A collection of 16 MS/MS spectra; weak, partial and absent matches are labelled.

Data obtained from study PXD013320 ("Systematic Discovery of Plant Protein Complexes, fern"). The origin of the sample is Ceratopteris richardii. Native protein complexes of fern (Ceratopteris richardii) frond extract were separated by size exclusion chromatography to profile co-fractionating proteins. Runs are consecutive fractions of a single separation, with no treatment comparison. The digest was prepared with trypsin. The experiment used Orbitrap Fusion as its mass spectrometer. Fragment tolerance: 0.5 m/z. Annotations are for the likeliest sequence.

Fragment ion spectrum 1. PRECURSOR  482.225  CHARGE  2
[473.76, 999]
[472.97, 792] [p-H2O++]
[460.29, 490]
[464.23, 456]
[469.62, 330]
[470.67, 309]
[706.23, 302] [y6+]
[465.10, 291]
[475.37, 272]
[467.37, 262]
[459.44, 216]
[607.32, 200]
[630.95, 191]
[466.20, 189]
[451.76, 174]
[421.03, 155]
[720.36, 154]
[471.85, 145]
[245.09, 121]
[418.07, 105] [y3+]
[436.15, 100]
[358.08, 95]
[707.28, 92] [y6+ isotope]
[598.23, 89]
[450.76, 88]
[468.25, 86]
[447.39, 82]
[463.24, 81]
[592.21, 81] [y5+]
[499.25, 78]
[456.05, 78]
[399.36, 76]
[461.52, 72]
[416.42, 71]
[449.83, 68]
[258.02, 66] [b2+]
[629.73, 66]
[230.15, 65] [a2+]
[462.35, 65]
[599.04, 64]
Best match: WANSSWGR, 0.35 / other, 0.65

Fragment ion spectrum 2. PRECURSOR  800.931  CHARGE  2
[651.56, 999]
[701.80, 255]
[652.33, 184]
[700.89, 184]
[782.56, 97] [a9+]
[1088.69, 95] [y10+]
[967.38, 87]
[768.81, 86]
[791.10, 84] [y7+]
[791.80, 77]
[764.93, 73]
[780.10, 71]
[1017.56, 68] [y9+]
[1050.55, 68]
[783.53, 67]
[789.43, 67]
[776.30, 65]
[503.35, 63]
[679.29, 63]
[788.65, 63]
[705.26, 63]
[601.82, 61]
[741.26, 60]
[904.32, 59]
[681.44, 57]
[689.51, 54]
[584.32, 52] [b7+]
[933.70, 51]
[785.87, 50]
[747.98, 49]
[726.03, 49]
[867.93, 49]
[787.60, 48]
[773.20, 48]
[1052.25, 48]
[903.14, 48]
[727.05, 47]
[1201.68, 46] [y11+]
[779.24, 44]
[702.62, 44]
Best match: [Acetyl]-SGGGVIALLENADSKK, 0.85 / other, 0.15

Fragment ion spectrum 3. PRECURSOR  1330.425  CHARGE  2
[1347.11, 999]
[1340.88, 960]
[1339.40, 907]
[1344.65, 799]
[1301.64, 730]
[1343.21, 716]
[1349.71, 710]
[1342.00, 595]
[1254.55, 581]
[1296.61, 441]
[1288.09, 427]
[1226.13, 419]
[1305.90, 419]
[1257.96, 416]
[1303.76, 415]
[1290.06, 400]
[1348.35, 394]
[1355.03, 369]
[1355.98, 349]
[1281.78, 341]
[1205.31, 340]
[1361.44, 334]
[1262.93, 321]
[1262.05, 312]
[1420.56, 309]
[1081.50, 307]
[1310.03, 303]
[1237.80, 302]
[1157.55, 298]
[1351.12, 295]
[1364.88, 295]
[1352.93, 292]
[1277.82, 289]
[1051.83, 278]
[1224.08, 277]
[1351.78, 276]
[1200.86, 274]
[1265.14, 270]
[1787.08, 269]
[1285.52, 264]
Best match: none found

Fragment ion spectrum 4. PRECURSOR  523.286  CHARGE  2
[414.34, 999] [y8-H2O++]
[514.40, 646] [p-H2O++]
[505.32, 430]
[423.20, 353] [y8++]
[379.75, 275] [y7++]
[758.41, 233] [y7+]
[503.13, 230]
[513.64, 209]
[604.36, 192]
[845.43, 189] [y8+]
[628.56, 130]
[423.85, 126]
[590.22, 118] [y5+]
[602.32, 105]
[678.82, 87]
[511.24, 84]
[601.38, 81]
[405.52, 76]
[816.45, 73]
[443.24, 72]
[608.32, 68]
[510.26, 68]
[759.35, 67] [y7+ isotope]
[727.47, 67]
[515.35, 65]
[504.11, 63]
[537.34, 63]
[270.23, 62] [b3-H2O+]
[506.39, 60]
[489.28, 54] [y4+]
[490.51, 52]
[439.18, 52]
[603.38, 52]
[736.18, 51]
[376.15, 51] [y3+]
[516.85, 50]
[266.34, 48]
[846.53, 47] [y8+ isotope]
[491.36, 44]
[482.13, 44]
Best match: LSSPATLNSR, 0.90

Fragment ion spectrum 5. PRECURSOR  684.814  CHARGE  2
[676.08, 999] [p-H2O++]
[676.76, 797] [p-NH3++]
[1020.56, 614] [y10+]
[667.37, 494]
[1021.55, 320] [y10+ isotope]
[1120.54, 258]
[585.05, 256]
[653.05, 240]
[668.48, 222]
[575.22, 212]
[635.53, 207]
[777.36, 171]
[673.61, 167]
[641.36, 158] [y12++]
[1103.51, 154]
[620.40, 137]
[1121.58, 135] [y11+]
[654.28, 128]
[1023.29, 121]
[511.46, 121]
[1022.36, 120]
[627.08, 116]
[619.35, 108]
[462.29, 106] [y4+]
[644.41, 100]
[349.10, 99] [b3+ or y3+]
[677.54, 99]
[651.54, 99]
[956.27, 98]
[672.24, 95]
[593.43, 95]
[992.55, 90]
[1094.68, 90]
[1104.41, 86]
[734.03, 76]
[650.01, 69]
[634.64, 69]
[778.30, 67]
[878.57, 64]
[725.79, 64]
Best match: SC[Carbamidomethyl]TFGDAPALSSR, 0.65 / other, 0.35

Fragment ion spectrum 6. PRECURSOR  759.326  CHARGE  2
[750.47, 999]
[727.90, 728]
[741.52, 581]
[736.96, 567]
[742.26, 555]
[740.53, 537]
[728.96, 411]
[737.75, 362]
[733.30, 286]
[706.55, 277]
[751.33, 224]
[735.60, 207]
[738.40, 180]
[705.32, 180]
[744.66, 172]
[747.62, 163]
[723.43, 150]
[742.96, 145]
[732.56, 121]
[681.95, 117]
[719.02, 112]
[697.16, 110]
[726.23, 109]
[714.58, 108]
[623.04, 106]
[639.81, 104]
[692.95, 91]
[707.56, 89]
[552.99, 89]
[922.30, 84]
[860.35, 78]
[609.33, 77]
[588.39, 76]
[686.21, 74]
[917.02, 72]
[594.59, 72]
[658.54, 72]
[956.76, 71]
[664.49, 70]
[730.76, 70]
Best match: not identified

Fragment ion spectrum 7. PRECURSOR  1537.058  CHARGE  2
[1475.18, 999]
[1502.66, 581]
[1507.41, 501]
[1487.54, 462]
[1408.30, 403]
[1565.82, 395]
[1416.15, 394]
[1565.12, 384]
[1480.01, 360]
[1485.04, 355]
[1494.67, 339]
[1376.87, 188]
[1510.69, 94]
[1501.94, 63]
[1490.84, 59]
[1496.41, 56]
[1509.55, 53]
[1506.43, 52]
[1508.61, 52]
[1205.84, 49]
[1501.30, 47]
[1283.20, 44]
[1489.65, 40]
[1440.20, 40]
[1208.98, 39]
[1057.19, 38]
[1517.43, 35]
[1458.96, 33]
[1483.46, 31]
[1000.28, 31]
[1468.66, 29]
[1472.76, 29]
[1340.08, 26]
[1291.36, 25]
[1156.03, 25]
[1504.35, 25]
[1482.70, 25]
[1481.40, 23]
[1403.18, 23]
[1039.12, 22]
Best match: not identified

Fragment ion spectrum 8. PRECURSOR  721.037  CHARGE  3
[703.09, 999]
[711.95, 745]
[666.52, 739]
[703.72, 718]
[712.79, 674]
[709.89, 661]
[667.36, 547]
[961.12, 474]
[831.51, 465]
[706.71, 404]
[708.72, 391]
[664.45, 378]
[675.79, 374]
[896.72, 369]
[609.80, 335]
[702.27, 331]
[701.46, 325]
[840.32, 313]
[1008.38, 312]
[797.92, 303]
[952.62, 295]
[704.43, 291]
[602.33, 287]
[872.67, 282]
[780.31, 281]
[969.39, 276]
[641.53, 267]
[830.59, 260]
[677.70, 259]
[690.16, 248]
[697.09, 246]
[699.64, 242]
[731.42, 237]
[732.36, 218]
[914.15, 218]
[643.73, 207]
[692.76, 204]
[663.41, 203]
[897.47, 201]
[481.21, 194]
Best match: unassigned

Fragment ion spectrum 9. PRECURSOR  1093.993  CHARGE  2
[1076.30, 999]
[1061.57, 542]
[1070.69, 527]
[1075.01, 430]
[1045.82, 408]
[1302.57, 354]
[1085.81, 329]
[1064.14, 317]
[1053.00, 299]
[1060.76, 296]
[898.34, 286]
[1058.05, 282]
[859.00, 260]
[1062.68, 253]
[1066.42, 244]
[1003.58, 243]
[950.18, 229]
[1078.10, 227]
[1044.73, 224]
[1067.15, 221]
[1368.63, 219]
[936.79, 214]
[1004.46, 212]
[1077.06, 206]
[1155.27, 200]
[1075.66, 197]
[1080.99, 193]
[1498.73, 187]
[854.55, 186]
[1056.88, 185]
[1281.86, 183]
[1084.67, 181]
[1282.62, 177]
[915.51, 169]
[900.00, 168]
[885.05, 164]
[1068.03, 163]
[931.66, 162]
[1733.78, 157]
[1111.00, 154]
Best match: no confident match

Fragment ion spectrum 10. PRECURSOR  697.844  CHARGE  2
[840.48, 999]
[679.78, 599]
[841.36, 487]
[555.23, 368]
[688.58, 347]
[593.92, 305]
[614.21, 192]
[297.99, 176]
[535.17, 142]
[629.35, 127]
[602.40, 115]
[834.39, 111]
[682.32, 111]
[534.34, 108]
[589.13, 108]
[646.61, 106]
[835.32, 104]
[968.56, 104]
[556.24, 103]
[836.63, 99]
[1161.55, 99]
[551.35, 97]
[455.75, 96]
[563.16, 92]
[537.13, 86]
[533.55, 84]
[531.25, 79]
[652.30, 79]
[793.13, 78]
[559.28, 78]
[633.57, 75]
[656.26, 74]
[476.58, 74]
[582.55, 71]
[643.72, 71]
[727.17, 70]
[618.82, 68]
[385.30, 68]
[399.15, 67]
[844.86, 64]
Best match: no confident match

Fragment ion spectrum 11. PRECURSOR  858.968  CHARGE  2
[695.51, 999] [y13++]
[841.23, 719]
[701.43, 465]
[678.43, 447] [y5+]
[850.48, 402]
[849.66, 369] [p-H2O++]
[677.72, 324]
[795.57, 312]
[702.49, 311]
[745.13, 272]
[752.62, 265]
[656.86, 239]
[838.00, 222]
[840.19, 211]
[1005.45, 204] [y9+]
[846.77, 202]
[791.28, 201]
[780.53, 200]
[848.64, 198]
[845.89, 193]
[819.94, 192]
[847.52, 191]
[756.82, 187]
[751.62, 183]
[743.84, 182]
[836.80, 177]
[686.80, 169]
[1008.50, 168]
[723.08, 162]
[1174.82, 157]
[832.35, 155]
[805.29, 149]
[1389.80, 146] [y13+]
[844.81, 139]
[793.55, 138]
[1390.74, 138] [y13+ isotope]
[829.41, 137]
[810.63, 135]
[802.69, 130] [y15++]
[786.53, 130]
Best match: LTIPSSIGNGVEFLNR, 0.55 / other, 0.45

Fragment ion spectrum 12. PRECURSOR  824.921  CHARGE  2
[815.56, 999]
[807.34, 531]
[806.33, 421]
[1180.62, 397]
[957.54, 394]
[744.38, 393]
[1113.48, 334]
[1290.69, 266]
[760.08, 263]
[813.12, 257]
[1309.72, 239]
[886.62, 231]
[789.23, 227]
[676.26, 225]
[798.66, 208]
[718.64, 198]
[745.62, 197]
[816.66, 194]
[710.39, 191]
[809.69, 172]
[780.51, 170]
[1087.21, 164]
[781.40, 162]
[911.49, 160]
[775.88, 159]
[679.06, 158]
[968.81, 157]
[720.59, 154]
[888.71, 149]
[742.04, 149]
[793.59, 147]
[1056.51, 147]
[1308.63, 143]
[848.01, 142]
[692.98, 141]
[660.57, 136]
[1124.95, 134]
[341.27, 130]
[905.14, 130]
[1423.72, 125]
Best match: unknown

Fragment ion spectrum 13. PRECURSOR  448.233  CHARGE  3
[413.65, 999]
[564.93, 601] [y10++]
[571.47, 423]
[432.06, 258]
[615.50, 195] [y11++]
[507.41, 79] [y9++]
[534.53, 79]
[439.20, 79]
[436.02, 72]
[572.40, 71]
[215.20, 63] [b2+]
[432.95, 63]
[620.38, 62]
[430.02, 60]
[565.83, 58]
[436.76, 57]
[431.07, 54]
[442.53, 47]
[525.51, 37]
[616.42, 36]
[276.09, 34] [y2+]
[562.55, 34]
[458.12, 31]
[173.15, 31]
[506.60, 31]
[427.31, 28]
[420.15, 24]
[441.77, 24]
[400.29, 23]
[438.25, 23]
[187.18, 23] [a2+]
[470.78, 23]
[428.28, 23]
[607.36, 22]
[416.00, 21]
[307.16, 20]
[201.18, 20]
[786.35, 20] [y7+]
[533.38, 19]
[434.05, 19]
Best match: ITDVKPPSNDEK, 0.90

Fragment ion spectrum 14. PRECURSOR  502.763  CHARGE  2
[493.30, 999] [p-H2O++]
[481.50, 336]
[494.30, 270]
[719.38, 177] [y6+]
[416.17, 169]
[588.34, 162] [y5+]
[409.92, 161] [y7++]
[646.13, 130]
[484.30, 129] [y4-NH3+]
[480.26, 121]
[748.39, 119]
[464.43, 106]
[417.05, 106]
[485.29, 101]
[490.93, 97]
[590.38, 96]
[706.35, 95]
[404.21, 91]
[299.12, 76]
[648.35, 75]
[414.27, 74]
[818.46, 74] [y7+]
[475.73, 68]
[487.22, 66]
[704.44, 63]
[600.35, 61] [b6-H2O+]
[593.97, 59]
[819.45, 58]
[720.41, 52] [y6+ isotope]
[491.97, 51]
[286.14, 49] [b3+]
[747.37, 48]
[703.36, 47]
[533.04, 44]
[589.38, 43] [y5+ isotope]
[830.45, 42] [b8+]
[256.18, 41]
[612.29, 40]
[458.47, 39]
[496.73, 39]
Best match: GEVMSNVLR, 0.75 / other, 0.25

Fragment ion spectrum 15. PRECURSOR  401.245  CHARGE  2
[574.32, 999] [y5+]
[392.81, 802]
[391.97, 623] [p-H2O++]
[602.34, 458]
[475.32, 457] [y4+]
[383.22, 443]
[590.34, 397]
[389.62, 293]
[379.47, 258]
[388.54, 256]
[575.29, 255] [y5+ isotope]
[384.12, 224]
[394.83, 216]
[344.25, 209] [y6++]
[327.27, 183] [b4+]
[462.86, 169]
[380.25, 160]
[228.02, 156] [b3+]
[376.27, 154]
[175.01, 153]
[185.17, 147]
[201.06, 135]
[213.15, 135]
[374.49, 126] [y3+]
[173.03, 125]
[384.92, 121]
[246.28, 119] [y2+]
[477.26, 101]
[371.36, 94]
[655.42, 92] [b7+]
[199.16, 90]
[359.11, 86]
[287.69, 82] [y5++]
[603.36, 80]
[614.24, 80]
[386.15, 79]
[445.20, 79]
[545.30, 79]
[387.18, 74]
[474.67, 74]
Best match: GGIVTQVK, 0.95

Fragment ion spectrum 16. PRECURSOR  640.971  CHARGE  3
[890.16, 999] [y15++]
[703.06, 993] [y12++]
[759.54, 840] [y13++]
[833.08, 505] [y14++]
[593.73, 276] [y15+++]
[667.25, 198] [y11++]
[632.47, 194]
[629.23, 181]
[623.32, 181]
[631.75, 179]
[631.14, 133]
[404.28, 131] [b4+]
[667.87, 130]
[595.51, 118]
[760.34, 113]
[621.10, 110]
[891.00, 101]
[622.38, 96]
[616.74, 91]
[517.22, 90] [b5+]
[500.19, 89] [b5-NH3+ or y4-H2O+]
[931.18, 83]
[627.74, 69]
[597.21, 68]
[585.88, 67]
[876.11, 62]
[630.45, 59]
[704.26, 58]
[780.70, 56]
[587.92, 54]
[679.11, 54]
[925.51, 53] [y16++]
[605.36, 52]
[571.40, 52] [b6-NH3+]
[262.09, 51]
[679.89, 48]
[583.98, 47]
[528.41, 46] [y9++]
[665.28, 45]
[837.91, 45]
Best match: AANFIAYDSSFSEDQKK, 0.99